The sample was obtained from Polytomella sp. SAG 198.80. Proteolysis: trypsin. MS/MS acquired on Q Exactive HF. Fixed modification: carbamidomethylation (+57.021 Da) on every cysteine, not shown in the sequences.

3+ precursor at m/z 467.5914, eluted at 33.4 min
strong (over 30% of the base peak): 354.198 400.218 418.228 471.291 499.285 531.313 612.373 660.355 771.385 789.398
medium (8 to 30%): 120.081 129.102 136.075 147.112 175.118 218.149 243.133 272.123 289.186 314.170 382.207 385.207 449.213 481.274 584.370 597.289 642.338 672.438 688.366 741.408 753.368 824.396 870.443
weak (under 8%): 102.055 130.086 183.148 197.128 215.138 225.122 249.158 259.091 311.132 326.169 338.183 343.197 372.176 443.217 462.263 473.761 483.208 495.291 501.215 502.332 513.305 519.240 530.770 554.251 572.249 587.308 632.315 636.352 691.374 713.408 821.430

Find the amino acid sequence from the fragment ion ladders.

The neutral mass is 1399.752 Da for the 3+ precursor at m/z 467.5914.

Here is the y series, read from the C-terminus and starting from water plus a proton (19.018):
y1 147.112: +128.094 = K
y2 218.149: +71.037 = A
y3 289.186: +71.037 = A
y4 418.228: +129.042 = E
y5 531.313: +113.085 = L/I
y6 660.355: +129.042 = E
y7 789.398: +129.043 = E
From the final y ion to the full peptide (MH+): 611.36 = residues not identified by this step

b series, N-terminal residue first, counted from a proton (1.007):
b? 400.218: +399.211 = residues not identified by this step
b? 499.285: +99.067 = V
b? 612.373: +113.088 = L/I
b? 741.408: +129.035 = E

These steps get as far as {399.211}VLEELEAAK, leaving the gaps open. Any L could be I.

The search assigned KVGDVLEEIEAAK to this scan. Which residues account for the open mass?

The gap of 399.211 is KVGD, calculated 399.212.
The whole peptide comes to 1399.756 Da, against 1399.752 measured.

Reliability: very strong
Fragment matches: E immonium (102.055), y(1)-H2O (129.102), y(1)-NH3 (130.086), y(1) (147.112), int(LE-CO) (215.138), y(2) (218.149), int(LE-H2O) (225.122), int(LE) (243.133), int(EE) (259.091), int(VGD) (272.123), y(3) (289.186), int(IEA) (314.170), int(LEE) (372.176), b(4)-H2O (382.207), int(GDVL) (385.207), b(4) (400.218), y(4) (418.228), a(5) (471.291), b(5)-H2O (481.274), b(5) (499.285), int(EEIE) (501.215), y(5)-H2O (513.305), y(5) (531.313), y(11) 2+ (587.308), b(6) (612.373), y(6)-H2O (642.338), y(6) (660.355), b(7) (741.408), y(7)-H2O (771.385), y(7) (789.398)